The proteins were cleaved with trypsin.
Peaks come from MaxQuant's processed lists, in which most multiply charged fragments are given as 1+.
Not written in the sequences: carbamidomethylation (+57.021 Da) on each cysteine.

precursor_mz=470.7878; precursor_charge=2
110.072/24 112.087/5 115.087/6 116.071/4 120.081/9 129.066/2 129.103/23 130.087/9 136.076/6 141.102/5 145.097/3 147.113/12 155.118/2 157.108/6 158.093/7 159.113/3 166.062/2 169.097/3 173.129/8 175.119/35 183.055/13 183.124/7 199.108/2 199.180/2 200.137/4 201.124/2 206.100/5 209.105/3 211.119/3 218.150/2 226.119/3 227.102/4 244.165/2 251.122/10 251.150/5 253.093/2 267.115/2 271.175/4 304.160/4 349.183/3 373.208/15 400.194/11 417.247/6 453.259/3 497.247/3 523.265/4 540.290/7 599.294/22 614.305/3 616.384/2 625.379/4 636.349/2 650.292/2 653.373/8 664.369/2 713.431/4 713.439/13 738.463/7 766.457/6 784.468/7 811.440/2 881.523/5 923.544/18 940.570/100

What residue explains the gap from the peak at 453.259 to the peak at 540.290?
Subtraction gives 87.031, which matches the residue mass of serine (S) (87.032).

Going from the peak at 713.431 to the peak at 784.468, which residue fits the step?
Gap of 71.037 observed, consistent with residue mass 71.037 for alanine (A).

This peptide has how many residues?
Residues: 8.

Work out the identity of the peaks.
ion	m/z
y1 +R	175.119
y5	616.384
y6 +P	713.431
y7 +A	784.468
b4	453.259
b5 +S	540.290
b6 +L	653.373
b7 +L	766.457
y1-H2O	157.108
y1-NH3	158.093
y2-NH3	271.175
b2-NH3	211.119
b5-NH3	523.265
b6-NH3	636.349
a6	625.379
a7	738.463
prec	940.570
imm. R-NH3	112.087

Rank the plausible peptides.
RAPQSLLR
Reliability: 99%

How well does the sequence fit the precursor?
Calculated m/z: 470.7880; error: -0.4 ppm.

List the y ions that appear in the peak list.
y1, y5, y6 and y7.

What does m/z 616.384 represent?
What appears at m/z 616.384 is y5, namely the last 5 residues (QSLLR), charge 1+.